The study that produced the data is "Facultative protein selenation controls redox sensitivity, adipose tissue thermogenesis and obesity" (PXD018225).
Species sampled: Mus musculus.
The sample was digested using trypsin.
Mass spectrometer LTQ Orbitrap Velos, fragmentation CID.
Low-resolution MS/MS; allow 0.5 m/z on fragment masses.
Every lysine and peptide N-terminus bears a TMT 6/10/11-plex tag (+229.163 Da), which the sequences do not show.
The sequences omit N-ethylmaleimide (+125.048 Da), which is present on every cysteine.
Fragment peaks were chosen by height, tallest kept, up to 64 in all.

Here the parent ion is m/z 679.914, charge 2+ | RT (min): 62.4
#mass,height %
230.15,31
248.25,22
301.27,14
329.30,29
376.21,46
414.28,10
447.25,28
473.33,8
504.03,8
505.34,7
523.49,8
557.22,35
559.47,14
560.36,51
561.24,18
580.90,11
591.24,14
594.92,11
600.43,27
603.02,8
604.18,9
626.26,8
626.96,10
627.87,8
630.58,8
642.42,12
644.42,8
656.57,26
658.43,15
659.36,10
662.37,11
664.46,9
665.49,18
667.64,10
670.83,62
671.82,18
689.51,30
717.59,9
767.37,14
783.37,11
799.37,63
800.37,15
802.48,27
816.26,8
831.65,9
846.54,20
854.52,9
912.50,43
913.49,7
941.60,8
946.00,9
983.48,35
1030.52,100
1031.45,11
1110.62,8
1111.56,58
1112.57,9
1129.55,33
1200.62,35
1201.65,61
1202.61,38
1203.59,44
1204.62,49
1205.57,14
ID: VCLELAK
Match confidence: 99%
Runners-up: none in contention
Modifications: only the fixed ones
Formula: C56[13C]8H109N11[15N]2O16S
Monoisotopic mass: 1357.8045 Da
Explained intensity: 44%
Bond coverage: 6 of 6
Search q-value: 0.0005
Protein match: Cdc42-interacting protein 4 (Trip10, Q8CJ53)
Residues whose order the peaks leave open: none
Explained peaks: 1030.52 y6, 799.37 b4, 670.83 precursor-18^2, 560.36 y3, 376.21 y1, 912.50 b5, 983.48 b6, 557.22 b2, 689.51 y4, 329.30 b1, 447.25 y2, 802.48 y5, 561.24 y3+i, 800.37 b4+i, 301.27 a1, 642.42 a3, 1031.45 y6+i, 913.49 b5+i